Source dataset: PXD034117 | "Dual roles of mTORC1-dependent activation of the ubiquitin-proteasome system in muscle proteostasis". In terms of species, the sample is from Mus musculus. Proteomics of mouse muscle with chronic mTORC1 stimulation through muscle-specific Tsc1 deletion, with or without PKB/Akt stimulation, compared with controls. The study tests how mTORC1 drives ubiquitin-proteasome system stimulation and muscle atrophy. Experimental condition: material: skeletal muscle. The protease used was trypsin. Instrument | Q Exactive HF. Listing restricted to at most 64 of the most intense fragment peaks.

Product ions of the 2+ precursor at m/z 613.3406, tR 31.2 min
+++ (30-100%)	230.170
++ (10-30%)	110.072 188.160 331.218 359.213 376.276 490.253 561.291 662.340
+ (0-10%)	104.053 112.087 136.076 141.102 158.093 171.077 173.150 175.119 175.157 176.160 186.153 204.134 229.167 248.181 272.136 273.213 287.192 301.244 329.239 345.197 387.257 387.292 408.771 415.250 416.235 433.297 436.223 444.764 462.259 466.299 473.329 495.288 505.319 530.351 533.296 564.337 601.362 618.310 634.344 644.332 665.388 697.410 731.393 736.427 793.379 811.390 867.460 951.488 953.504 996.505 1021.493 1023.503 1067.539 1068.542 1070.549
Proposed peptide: (tmt)-EAMTMGK(tmt)
Chance of being right: 75%
Could also be: (tmt)-EMATMGK(tmt) (confidence 25%)
Measured neutral mass: 1224.667 Da
Peak identities for the first candidate:
* 376.276 = y1
* 433.297 = y2
* 564.337 = y3
* 665.388 = y4
* 867.460 = y6
* 359.213 = b1
* 561.291 = b3
* 662.340 = b4
* 793.379 = b5
* 644.332 = b4-H2O
* 331.218 = a1
* 533.296 = a3
* 634.344 = a4
* 104.053 = imm. M
* 230.170 = whole tag